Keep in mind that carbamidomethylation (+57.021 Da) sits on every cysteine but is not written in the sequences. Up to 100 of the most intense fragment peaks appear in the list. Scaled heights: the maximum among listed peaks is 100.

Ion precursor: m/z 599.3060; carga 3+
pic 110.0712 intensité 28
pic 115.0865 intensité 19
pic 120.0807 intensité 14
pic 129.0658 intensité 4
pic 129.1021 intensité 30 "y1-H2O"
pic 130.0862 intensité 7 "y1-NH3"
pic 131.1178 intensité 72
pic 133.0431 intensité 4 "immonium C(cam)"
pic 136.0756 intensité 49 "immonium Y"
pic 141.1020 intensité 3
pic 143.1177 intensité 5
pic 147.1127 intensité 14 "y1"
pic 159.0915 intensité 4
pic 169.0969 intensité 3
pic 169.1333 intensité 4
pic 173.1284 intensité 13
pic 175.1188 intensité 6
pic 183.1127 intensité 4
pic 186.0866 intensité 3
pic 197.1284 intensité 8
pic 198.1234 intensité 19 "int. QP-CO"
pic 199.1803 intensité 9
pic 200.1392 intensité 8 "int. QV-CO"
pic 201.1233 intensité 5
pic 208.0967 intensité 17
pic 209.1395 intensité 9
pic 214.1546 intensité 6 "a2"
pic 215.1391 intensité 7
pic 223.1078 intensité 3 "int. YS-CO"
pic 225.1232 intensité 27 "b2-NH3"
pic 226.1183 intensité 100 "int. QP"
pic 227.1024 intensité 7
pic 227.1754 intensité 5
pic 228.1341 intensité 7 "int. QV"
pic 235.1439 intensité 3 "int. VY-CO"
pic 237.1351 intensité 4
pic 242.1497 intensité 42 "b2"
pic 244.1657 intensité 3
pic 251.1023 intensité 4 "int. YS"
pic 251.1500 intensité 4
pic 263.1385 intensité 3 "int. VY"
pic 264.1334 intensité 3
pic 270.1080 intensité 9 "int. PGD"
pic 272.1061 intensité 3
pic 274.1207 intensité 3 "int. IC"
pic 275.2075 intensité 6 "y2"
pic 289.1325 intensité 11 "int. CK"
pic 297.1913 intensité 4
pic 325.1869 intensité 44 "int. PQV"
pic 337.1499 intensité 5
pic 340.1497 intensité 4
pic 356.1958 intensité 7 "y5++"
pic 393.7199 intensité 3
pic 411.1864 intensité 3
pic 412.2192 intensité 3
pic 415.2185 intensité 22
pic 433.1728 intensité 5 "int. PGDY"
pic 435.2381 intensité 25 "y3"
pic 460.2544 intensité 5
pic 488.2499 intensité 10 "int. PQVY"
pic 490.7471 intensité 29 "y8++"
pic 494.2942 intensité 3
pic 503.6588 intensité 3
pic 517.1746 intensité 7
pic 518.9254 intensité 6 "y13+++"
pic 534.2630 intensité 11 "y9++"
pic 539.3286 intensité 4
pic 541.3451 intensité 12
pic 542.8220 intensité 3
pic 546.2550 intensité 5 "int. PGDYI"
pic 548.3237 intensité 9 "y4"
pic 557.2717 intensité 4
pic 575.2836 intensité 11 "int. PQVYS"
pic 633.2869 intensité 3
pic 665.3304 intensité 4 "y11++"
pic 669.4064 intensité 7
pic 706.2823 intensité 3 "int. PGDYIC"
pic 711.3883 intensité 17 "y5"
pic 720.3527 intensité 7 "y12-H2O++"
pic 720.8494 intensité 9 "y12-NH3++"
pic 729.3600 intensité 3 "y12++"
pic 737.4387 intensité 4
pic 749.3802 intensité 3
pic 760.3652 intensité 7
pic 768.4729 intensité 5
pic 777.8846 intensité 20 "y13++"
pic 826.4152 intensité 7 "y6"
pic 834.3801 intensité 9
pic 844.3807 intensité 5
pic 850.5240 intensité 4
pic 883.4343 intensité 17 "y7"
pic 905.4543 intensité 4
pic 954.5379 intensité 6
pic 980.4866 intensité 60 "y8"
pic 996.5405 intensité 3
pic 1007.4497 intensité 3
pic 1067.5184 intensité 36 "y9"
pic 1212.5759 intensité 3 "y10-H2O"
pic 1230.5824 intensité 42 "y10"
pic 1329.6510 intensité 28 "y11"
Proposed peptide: LQPQVYSPGDYICKK, almost certain
Chemical formula: C81H126N20O24S; Calculated mass: 1794.8975 Da; Intensity explained: 65%; Backbone bonds with an ion: 13 of 14; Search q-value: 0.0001; Precursor neutral mass: 1794.896 Da; Order taken from the database: L1-Q2

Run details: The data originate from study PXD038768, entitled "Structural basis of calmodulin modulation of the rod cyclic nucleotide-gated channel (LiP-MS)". Sample source (organism): Bos taurus. Experimental condition: material: rod outer segment membranes. For digestion, trypsin was used. How were the spectra acquired? On Orbitrap Exploris 480, using HCD.